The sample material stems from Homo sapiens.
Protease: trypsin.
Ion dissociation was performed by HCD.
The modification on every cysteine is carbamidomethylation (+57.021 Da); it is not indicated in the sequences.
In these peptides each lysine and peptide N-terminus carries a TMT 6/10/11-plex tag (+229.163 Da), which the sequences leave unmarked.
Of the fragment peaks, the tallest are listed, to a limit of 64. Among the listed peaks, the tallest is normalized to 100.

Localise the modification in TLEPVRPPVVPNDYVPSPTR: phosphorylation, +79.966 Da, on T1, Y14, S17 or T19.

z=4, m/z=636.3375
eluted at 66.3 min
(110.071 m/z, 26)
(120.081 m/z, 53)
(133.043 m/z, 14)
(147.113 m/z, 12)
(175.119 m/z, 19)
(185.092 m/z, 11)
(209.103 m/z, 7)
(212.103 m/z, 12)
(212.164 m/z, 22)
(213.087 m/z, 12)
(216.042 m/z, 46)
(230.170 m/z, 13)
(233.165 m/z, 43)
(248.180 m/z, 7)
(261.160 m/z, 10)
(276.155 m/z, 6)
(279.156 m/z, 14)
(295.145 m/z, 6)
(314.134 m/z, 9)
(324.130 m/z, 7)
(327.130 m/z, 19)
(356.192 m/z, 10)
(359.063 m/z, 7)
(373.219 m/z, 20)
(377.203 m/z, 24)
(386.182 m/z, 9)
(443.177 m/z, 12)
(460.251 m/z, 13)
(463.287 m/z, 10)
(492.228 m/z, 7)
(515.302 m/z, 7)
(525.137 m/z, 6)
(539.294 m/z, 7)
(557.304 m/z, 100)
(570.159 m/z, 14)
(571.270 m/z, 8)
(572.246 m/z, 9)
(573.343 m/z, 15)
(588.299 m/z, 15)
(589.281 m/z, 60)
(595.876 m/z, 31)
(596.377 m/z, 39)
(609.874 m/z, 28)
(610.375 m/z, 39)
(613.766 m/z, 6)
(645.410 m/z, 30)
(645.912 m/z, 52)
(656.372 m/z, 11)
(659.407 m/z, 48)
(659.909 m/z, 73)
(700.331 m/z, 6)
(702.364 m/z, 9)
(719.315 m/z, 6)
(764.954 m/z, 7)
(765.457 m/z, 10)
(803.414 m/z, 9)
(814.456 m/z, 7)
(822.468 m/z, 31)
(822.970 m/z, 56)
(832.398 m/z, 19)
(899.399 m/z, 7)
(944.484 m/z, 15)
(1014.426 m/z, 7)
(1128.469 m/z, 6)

The modification lies on Y14, hence TLEPVRPPVVPNDY[+79.9663]VPSPTR. Fits Y14, not S17: y5++ at 279.156, y4 at 460.251 and y5 at 557.304. The evidence from y5++ at 279.156, y3 at 373.219 and y5 at 557.304 fits Y14 and not T19. Placement on Y14 fits b9++ at 609.874, b10++ at 659.407 and b13++ at 822.468; placement on T1 does not.

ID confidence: firm
Marked peaks: 175.119 (y1) | 216.042 (Y(ph) immonium) | 230.170 (intact tag) | 279.156 (y5++) | 327.130 (internal PND) | 356.192 (y3-NH3) | 373.219 (y3) | 460.251 (y4) | 463.287 (b6++) | 539.294 (y5-H2O) | 557.304 (y5) | 570.159 (internal PNDY[+79.9663]) | 573.343 (b3) | 609.874 (b9++) | 610.375 (b9++ isotope) | 656.372 (y6) | 659.407 (b10++) | 659.909 (b10++ isotope) | 764.954 (b12++) | 765.457 (b12++ isotope) | 822.468 (b13++) | 822.970 (b13++ isotope) | 899.399 (y7) | 1014.426 (y8) | 1128.469 (y9)